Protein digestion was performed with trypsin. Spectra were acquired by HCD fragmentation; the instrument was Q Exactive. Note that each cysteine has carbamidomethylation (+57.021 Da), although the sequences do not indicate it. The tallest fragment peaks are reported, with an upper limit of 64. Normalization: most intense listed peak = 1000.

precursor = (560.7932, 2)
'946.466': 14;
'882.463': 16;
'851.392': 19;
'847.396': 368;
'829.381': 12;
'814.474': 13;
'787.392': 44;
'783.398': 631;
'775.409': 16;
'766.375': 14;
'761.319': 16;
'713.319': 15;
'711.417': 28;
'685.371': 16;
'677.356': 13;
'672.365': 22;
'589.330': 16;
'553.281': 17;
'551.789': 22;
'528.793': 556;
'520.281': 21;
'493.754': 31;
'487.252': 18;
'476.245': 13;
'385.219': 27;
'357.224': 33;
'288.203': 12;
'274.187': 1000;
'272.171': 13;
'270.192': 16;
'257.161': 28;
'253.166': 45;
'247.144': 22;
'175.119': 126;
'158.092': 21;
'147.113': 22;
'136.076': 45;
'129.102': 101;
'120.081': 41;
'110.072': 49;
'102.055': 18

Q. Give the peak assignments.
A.
y1+ +R: 175.119
y2+ +V: 274.187
y4+ +SD: 476.245
y5+ +L: 589.330
y7+ +DM[Oxidation]: 851.392
b2+ +LR: 270.192
b3+ +D: 385.219
b7+: 847.396
b8+ +V: 946.466
y1-NH3+: 158.092
y2-NH3+: 257.161
y6-CH4SO+: 672.365
y7-CH4SO+: 787.392
b2-NH3+: 253.166
b7-CH4SO+: 783.398
b7-H2O+: 829.381
b8-CH4SO+: 882.463
a3+: 357.224
p-CH4SO++: 528.793
p-H2O++: 551.789

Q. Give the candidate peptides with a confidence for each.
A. LRDM[Oxidation]LSDVR
Match confidence: 99%

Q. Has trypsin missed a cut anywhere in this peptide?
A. 1 left uncut: after R2.

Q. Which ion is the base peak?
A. At m/z 274.187 the ion is y2+, which denotes the last 2 residues (VR), charge 1+.